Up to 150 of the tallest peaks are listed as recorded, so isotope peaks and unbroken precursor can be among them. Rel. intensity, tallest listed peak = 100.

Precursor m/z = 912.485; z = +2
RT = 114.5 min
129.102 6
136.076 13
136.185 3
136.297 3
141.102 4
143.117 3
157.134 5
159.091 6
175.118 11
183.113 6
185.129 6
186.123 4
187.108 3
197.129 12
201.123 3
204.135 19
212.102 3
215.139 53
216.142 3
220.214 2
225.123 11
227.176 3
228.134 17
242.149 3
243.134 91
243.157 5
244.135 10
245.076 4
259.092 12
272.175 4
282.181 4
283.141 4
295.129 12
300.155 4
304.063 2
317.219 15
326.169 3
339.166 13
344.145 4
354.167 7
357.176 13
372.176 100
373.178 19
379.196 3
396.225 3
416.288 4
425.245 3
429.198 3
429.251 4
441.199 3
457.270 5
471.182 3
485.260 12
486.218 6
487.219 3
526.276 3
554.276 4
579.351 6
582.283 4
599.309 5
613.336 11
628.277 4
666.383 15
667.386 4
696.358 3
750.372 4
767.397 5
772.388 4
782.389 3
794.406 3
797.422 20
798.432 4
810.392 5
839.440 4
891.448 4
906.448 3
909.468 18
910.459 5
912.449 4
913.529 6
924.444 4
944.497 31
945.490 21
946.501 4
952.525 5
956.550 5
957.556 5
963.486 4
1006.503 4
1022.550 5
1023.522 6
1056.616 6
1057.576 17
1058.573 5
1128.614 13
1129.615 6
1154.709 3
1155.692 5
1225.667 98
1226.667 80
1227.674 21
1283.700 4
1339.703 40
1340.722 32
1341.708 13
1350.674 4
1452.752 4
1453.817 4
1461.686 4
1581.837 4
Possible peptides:
1. LEEINPALFMSYVLGK (prob. 99%)
Mods: none | Bonds covered: 13 of 15 | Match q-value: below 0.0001 | Protein match: site-specific DNA-methyltransferase (adenine-specific) (Pden_1525, A1B281) | Species: Paracoccus denitrificans | Stretches of unproven order: L1-E2, G15-K16
Interpreted peaks: b3 = 372.176 | y11 = 1225.667 | b2 = 243.134 | y11 iso1 = 1226.667 | a2 = 215.139 | y12 = 1339.703 | y8 = 944.497 | y11 iso2 = 1227.674 | y7 = 797.422 | b3 iso1 = 373.178 | y2 = 204.135 | internal IN = 228.134 | y9 = 1057.576 | y6 = 666.383 | y3 = 317.219 | internal EIN = 357.176 | y10 = 1128.614 | internal EIN-H2O = 339.166 | immonium Y = 136.076 | b4 = 485.260 | internal EE = 259.092 | y11++ = 613.336 | b2-H2O = 225.123 | b2 iso1 = 244.135 | b3-H2O = 354.167 | internal AL = 185.129 | y1-H2O = 129.102 | y10 iso1 = 1129.615 | internal EEIN = 486.218 | y5 = 579.351 | b5 = 599.309 | internal AL-CO = 157.134 | y9 iso1 = 1058.573 | b7 = 767.397 | a4 = 457.270 | y7 iso1 = 798.432 | internal PALF = 429.251 | y4 = 416.288 | y6 iso1 = 667.386 | y14 = 1581.837 | b7-NH3 = 750.372 | internal PAL = 282.181 | internal NPA = 283.141 | b5-NH3 = 582.283 | y2-H2O = 186.123 | b6 = 696.358 | internal INPA = 396.225 | a2 iso1 = 216.142 | internal NP = 212.102 | y2-NH3 = 187.108 | internal EEIN iso1 = 487.219

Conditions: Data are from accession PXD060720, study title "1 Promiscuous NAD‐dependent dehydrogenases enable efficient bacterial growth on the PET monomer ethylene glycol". Sample: Paracoccus denitrificans SD1. Sample details: material: cells. The proteins underwent trypsin digestion. Spectra were recorded on Orbitrap Exploris 480 using HCD fragmentation.